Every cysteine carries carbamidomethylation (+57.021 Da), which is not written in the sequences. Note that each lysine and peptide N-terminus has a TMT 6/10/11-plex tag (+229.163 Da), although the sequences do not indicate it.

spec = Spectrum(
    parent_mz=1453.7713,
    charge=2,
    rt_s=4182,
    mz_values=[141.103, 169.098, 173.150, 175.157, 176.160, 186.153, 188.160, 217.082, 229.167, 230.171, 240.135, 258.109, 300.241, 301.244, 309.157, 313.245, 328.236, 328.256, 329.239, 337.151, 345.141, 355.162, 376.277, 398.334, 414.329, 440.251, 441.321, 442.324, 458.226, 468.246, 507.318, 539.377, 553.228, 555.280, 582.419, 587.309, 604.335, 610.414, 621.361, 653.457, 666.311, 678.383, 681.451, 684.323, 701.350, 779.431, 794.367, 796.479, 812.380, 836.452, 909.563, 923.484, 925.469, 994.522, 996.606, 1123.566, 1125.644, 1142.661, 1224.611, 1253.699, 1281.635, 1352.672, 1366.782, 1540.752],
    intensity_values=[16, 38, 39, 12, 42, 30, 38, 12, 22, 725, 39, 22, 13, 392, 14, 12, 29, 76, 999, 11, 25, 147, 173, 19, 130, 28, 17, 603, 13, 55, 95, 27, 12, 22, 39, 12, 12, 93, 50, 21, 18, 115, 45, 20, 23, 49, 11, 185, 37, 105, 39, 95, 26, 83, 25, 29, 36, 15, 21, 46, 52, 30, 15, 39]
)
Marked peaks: 376.277 y1; 507.318 y2; 621.361 y3; 678.383 y4; 779.431 y5; 836.452 y6; 923.484 y7; 994.522 y8; 1123.566 y9; 1224.611 y10; 1281.635 y11; 1352.672 y12; 1540.752 y14; 329.239 b1; 442.324 b2; 539.377 b3; 610.414 b4; 681.451 b5; 796.479 b6; 909.563 b7; 1125.644 b9; 1253.699 b10; 1366.782 b11; 604.335 y3-NH3; 301.244 a1; 414.329 a2; 582.419 a4; 653.457 a5; 141.103 int PA-CO; 169.098 int PA; 217.082 int SE; 240.135 int PAA; 258.109 int EQ; 345.141 int SEQ; 355.162 int PAAD; 458.226 int LSEQ; 468.246 int PAADL; 555.280 int PAADLS; 230.171 cleaved tag
Putative IDs:
- VIPAADLSEQISTAGTEASGTGNMK - 99%
Mods: only the fixed ones; Chemical formula: C117[13C]8H210N30[15N]2O44S; Calculated mass: 2905.5108 Da; Precursor error: +5.9 ppm; Intensity explained: 89%; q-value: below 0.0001; Measured neutral mass: 2905.528 Da

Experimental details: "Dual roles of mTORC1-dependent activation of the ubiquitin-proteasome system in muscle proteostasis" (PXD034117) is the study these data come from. The sample material stems from Mus musculus. Recorded for this sample: material: skeletal muscle. Proteolysis was carried out with trypsin. The mass spectrometer used for acquisition was Q Exactive HF.